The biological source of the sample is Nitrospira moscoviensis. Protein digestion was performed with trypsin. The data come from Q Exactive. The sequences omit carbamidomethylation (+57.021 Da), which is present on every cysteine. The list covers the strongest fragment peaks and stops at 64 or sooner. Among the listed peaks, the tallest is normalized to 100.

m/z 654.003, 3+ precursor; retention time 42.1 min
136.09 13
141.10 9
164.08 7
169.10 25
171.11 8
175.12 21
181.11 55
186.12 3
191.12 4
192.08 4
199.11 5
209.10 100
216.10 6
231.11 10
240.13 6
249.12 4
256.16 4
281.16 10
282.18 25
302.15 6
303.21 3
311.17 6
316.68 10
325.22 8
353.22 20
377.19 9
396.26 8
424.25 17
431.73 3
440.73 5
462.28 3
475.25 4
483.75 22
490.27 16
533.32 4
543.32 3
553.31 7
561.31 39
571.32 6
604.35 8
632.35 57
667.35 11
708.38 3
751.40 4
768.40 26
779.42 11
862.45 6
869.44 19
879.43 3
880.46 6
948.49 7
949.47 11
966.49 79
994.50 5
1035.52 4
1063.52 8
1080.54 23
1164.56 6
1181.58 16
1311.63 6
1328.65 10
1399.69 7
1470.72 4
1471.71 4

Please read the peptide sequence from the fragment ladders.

A neutral mass of 1958.987 Da follows from the precursor at m/z 654.003 with charge 3+.

For the y series, read from the C-terminus and start from water plus a proton (19.018):
y1 175.12: +156.10 = R
y2 303.21: +128.09 = K
y4 553.31: +250.10 = a gap that could be S + Y
y5 667.35: +114.04 = N
y6 768.40: +101.05 = T
y7 869.44: +101.04 = T
y8 966.49: +97.05 = P
y9 1080.54: +114.05 = N
y10 1181.58: +101.04 = T
y11 1328.65: +147.07 = F
y12 1399.69: +71.04 = A
y13 1470.72: +71.03 = A
Delta mass, final y ion to intact peptide (MH+): 489.27 = an unresolved gap

b ladder, read from the N-terminal end, beginning with a proton (1.007):
b2 209.10: +208.09 = a gap that could be A + H
b4 377.19: +168.09 = a gap that could be A + P
b5 490.27: +113.08 = L/I
b6 561.31: +71.04 = A
b7 632.35: +71.04 = A
b8 779.42: +147.07 = F
b9 880.46: +101.04 = T
b10 994.50: +114.04 = N

Together the steps give [gap 208.09][gap 168.09]LAAFTNPTTN[gap 250.10]KR, with each open stretch written as its mass. I and L are not distinguished.

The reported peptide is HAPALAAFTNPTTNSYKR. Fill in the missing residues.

Gap 208.09 -> HA (208.096)
Gap 168.09 -> PA (168.090)
Gap 250.10 -> SY (250.095)
The whole peptide comes to 1958.996 Da, against 1958.987 measured.

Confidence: 99%
Peaks accounted for: int. AP-CO 141.10, int. AP 169.10, int. PT-CO 171.11, y1 175.12, a2 181.11, int. PT 199.11, b2 209.10, int. TN 216.10, int. FT-H2O 231.11, int. APA 240.13, int. FT 249.12, int. ALA 256.16, b6++ 281.16, int. PAL 282.18, y2 303.21, b7++ 316.68, int. APAL 353.22, b4 377.19, int. PALAA 424.25, b9-H2O++ 431.73, b9++ 440.73, a5 462.28, y8++ 483.75, b5 490.27, a6 533.32, y4 553.31, b6 561.31, int. PALAAF 571.32, a7 604.35, b7 632.35, y5 667.35, y6 768.40, b8 779.42, b9-H2O 862.45, y7 869.44, b9 880.46, y8-H2O 948.49, y8-NH3 949.47, y8 966.49, b10 994.50, y9 1080.54, y10-NH3 1164.56, y10 1181.58, y11-NH3 1311.63, y11 1328.65, y12 1399.69, y13 1470.72